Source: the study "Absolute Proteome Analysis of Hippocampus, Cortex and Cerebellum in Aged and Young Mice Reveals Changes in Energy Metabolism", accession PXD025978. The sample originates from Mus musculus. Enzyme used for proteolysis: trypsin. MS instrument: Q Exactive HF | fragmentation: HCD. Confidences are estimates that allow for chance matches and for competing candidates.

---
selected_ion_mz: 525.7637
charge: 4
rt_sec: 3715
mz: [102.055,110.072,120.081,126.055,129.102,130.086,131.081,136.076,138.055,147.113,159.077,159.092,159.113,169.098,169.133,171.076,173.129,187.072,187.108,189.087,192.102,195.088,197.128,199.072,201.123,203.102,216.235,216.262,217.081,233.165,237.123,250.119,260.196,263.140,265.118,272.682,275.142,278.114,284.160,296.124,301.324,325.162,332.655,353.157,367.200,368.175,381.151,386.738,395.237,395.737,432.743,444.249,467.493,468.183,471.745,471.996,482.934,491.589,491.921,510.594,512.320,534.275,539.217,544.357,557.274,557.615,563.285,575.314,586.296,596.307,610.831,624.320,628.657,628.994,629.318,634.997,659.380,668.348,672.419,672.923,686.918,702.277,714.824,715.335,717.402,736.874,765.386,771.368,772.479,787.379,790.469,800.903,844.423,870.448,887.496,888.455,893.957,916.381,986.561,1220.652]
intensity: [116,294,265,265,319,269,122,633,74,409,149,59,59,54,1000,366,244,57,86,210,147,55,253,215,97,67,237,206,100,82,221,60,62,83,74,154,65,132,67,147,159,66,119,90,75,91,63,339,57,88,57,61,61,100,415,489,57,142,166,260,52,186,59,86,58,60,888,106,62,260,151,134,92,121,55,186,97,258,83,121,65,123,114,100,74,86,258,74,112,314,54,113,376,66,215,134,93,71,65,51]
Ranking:
1. ESPVSAGHDAYVDLDRQLK (99%)
Modified residues: none
Error: -1.3 ppm
Explained intensity: 64%
Cleavages seen: 16 of 18
Protein: Protein Hook homolog 3 (Hook3, Q8BUK6)
Organism: Mus musculus
Observed mass: 2099.026 Da
Peak labels: 147.113 is y1, 260.196 is y2, 544.357 is y4, 272.682 is y4²⁺, 659.380 is y5, 386.738 is y6²⁺, 887.496 is y7, 444.249 is y7²⁺, 986.561 is y8, 575.314 is y9²⁺, 1220.652 is y10, 610.831 is y10²⁺, 668.348 is y11²⁺, 736.874 is y12²⁺, 491.589 is y12³⁺, 765.386 is y13²⁺, 510.594 is y13³⁺, 800.903 is y14²⁺, 534.275 is y14³⁺, 844.423 is y15²⁺, 563.285 is y15³⁺, 893.957 is y16²⁺, 596.307 is y16³⁺, 628.657 is y17³⁺, 471.745 is y17⁴⁺, 217.081 is b2, 129.102 is y1-H2O, 130.086 is y1-NH3, 199.072 is b2-H2O, 296.124 is b3-H2O, 102.055 is a1, 189.087 is a2, 131.081 is internal SA-CO, 159.077 is internal SA, 159.113 is internal VS-CO, 169.098 is internal VS-H2O, 169.133 is internal PV-CO, 187.072 is internal DA, 187.108 is internal VS, 195.088 is internal GH, 197.128 is internal PV, 263.140 is internal YV, 284.160 is internal SPV, 353.157 is internal SAGH, 381.151 is internal AGHD, 110.072 is imm(H), 136.076 is imm(Y), 471.996 is y17⁴⁺ isotope, 491.921 is y12³⁺ isotope, 628.994 is y17³⁺ isotope